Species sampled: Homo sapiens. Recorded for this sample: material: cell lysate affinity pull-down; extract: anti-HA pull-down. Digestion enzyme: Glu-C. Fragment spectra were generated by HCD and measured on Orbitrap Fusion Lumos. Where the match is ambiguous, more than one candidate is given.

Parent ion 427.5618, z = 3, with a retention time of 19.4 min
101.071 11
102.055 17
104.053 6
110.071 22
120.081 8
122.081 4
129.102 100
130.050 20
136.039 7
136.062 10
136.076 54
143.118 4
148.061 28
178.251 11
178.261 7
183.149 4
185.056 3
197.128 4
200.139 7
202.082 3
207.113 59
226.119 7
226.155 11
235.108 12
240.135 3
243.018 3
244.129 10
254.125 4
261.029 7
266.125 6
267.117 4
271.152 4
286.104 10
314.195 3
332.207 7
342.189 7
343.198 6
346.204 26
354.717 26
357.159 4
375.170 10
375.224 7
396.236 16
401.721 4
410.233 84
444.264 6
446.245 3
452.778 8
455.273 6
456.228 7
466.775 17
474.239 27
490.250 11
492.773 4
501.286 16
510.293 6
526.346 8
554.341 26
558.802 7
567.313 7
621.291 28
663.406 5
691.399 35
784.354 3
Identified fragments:
* 148.061 = y1+ +E
* 271.152 = b2+ +NR
* 342.189 = b3+ +A
* 455.273 = b4+ +L
* 554.341 = b5+ +V
* 691.399 = b6+ +H
* 346.204 = b6++
* 410.233 = b7++ +Q
* 466.775 = b8++ +L
* 510.293 = b9++ +S
* 567.313 = b10++ +N
* 130.050 = y1-H2O+
* 254.125 = b2-NH3+
* 401.721 = b7-NH3++
* 501.286 = b9-H2O++
* 558.802 = b10-NH3++
* 314.195 = a3+
* 526.346 = a5+
* 663.406 = a6+
* 101.071 = immonium Q
* 102.055 = immonium E
* 110.071 = immonium H
Assignment: NRALVHQLSNE (near certain)
Modifications: none
Elemental formula: C53H89N19O18
Calculated mass: 1279.6633 Da
Precursor mass error: +0.2 ppm
Share of listed intensity explained: 40%
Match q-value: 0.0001
From protein: Oxysterol-binding protein-related protein 3 (OSBPL3, Q9H4L5)
Position in protein: 429-439
Organism: Homo sapiens
Precursor neutral mass: 1279.664 Da